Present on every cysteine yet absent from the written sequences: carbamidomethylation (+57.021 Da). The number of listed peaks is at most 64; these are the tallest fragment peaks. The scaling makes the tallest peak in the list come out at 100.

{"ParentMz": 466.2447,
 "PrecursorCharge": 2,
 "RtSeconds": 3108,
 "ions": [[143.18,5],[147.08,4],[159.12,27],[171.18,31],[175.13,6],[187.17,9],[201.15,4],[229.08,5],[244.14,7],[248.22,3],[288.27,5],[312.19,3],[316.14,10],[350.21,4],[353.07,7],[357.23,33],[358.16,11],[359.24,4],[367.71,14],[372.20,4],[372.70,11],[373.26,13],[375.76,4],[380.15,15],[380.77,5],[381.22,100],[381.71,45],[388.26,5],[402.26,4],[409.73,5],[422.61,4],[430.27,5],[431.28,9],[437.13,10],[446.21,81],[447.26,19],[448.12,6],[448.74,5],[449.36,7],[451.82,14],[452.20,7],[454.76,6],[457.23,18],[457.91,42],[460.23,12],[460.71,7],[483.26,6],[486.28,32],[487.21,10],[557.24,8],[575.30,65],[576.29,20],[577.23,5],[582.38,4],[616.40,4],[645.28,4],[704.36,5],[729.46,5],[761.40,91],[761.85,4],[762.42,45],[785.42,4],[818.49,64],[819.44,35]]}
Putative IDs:
* LGWEPTTK, probability 0.99
Monoisotopic mass: 930.4811 Da
Precursor mass error: -6.7 ppm
Bonds covered: 6 of 7
Species: Prymnesium parvum
Neutral mass: 930.475 Da
Fragment assignments: a2+ (143.18) | y1+ (147.08) | imm. W (159.12) | b2+ (171.18) | y2+ (248.22) | y5++ (288.27) | b3+ (357.23) | b3+ isotope (358.16) | y6++ (381.22) | y7++ (409.73) | y4+ (446.21) | y4+ isotope (447.26) | prec-H2O++ (457.23) | b4+ (486.28) | b4+ isotope (487.21) | y5-H2O+ (557.24) | y5+ (575.30) | y5+ isotope (576.29) | y6+ (761.40) | b7+ (785.42) | y7+ (818.49) | y7+ isotope (819.44)

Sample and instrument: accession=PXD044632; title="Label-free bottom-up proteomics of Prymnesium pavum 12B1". Sample source (organism): Prymnesium parvum. The enzyme used for digestion was trypsin. Instrument = Orbitrap Fusion; fragmentation = CID. Fragment tolerance: 0.5 m/z.